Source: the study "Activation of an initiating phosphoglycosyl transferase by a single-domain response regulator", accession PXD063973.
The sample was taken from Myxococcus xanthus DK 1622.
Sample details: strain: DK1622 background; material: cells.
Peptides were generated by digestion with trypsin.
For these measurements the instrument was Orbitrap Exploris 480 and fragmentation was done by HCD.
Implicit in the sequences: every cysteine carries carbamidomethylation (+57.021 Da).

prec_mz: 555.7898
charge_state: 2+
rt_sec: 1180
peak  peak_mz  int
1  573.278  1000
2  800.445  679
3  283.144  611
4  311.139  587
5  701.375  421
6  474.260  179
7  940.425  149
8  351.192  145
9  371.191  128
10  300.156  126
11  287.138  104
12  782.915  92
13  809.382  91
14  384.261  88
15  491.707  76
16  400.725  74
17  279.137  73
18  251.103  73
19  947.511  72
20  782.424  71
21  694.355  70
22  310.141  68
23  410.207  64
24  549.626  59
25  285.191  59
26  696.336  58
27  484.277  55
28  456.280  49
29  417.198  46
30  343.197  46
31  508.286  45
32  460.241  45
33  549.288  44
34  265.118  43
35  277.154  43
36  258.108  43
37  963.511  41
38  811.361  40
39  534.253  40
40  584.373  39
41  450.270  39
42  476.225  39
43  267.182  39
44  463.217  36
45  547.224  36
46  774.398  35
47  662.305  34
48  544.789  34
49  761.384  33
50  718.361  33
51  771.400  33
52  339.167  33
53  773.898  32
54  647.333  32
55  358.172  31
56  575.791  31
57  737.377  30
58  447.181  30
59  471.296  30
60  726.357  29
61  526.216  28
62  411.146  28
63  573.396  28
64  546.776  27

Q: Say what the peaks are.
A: 283.144 a(2), 311.139 b(2), 351.192 y(5)(2+), 400.725 y(6)(2+), 410.207 b(3), 474.260 y(7)(2+), 476.225 y(3), 573.278 y(4), 701.375 y(5), 782.424 y(6)-H2O, 800.445 y(6), 947.511 y(7)

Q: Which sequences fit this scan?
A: YFVKPWDR
Confidence: 99%

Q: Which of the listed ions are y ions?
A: y3, y4, y5, y6 and y7.

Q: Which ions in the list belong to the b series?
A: b2 and b3.

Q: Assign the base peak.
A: m/z 573.278 is y(4): the last 4 residues (PWDR), charge 1+.